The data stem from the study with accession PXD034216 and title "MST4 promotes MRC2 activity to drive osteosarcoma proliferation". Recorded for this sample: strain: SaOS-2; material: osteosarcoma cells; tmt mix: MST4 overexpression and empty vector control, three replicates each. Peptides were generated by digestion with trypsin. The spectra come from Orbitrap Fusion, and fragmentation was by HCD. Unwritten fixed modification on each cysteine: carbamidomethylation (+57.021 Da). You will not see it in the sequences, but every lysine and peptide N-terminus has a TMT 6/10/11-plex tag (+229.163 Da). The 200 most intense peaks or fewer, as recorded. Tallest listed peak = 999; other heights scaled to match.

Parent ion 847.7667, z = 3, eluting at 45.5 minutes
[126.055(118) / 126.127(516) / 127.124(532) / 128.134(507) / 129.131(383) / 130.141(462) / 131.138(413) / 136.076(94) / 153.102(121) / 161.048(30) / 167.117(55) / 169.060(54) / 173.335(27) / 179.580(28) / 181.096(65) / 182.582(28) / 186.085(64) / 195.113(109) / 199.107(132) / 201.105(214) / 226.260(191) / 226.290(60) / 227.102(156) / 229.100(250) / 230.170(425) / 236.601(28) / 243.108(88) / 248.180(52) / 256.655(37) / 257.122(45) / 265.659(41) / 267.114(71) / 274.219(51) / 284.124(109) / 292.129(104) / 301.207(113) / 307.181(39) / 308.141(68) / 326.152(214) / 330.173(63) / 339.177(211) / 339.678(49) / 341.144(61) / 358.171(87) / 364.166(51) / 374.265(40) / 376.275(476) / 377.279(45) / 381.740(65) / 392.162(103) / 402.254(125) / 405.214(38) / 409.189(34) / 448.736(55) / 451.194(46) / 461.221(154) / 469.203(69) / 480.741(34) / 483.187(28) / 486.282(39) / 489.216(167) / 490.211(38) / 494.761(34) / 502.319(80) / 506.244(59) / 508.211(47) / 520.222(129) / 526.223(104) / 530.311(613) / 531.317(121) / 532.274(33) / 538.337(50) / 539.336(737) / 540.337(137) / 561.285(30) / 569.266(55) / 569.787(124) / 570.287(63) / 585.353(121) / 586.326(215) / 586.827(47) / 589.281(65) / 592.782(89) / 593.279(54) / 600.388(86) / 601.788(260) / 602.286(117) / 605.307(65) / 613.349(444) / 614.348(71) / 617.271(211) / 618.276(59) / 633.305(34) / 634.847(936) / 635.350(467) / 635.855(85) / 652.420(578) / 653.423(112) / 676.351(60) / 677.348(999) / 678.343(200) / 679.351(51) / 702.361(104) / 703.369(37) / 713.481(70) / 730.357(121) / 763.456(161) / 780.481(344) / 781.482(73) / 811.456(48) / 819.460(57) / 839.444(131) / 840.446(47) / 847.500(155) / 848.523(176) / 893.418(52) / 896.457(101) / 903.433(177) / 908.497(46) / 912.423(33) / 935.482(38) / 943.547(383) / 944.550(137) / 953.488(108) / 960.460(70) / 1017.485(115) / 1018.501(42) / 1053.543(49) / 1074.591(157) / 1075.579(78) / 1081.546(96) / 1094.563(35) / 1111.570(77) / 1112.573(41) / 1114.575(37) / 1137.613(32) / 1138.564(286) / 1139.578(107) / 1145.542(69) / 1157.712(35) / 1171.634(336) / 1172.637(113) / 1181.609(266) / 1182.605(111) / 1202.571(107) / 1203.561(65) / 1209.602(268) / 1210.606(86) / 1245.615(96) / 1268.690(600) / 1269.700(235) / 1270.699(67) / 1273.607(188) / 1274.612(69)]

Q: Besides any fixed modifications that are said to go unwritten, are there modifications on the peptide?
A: Yes, it carries oxidation on M4.

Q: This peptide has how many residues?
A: 19 residues in total.

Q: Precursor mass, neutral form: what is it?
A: 2540.278 Da, obtained as 3 × (m/z − 1.00728).

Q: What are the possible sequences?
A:
1) ATQM(ox)PEGGQGAPPMYQLYK (firm)

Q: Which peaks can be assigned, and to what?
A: reporter = 126.127; reporter = 127.124; reporter = 128.134; reporter = 129.131; reporter = 130.141; reporter = 131.138; Y immonium = 136.076; int. PP-CO = 167.117; int. GQ = 186.085; int. PP = 195.113; int. PE-CO = 199.107; int. PM-CO = 201.105; int. PE = 227.102; int. PM = 229.100; cleaved tag = 230.170; int. GGQ = 243.108; int. QGA = 257.122; int. PEG = 284.124; int. YQ = 292.129; b1 = 301.207; int. PPM = 326.152; int. PEGG = 341.144; a2 = 374.265; y1 = 376.275; y1 isotope = 377.279; int. PMY = 392.162; b2 = 402.254; int. YQL = 405.214; int. PEGGQ = 469.203; int. PPMY = 489.216; a3 = 502.319; int. PMYQ = 520.222; int. PEGGQG = 526.223; b3 = 530.311; b3 isotope = 531.317; y2 = 539.336; y2 isotope = 540.337; y7^2 = 586.326; y7^2 isotope = 586.827; b4-CH4SO = 613.349; b4-CH4SO isotope = 614.348; int. PPMYQ = 617.271; int. PPMYQ isotope = 618.276; int. PMYQL = 633.305; y8^2 = 634.847; y8^2 isotope = 635.350; y8^2 2nd isotope = 635.855; y3 = 652.420; y3 isotope = 653.423; b4 = 677.348; int. PPMYQL = 730.357; y4-NH3 = 763.456; y4 = 780.481; y4 isotope = 781.482; b6-CH4SO = 839.444; b6-CH4SO isotope = 840.446; b6 = 903.433; y5 = 943.547; y5 isotope = 944.550; b8-CH4SO = 953.488; b7 = 960.460; b8 = 1017.485; y6 = 1074.591; b9-CH4SO = 1081.546; b10-CH4SO = 1138.564; b9 = 1145.542; y7 = 1171.634; y7 isotope = 1172.637; b10 = 1202.571; b11-CH4SO = 1209.602; b11-CH4SO isotope = 1210.606; a11 = 1245.615; y8 = 1268.690; y8 isotope = 1269.700; y8 2nd isotope = 1270.699; b11 = 1273.607; b11 isotope = 1274.612

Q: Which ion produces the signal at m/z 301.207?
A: m/z 301.207 represents b1, namely the first residue (A), charge 1+.

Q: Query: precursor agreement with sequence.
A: The calculated m/z is 847.7676, so the error is -1.0 ppm.

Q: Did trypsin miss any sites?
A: No, none.